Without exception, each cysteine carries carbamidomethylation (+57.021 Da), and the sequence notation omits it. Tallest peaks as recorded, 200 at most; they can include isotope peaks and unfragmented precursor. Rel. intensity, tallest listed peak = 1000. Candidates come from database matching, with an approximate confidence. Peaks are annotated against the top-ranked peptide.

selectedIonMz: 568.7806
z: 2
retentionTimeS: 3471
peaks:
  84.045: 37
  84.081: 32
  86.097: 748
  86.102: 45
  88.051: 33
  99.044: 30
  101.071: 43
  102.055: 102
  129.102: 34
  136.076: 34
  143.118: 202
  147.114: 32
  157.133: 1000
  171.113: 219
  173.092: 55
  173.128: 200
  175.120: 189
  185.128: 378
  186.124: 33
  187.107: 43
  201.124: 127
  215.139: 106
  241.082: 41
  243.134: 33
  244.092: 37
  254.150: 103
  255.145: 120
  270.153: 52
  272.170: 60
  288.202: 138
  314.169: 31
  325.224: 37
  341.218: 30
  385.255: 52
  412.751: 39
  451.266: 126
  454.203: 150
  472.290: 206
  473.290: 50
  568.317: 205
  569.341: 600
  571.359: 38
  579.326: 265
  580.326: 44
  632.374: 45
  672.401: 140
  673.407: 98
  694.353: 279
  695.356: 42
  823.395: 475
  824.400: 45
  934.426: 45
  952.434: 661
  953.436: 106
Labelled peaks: 175.120 -> y1 +R, 288.202 -> y2 +I, 451.266 -> y3 +Y, 579.326 -> y4 +Q, 694.353 -> y5 +D, 823.395 -> y6 +E, 952.434 -> y7 +E, 185.128 -> b2 +AL, 314.169 -> b3 +E, 934.426 -> y7-H2O, 157.133 -> a2, 215.139 -> LE-CO internal, 243.134 -> LE internal, 244.092 -> DQ internal, 84.045 -> imm(E-H2O), 86.097 -> imm(L/I), 101.071 -> imm(Q), 102.055 -> imm(E), 136.076 -> imm(Y), 580.326 -> y4 isotope, 695.356 -> y5 isotope, 824.400 -> y6 isotope, 953.436 -> y7 isotope
Possible identities:
  ALEEDQYIR (prob. 99%)
Mods: none | Formula: C49H77N13O18 | Precursor error: -3.8 ppm | Bonds covered: 7 of 8 | Taxon: Chlamydomonas reinhardtii | Observed mass: 1135.547 Da

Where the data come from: The sample comes from Chlamydomonas reinhardtii. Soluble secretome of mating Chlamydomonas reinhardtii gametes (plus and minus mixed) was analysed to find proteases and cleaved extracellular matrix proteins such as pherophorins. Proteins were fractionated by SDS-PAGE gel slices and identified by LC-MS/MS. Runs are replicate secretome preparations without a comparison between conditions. Sample conditions: material: soluble secretome of mating gametes; extract: SDS-PAGE gel slice, tryptic digest. Protease: trypsin. Run on Orbitrap Fusion.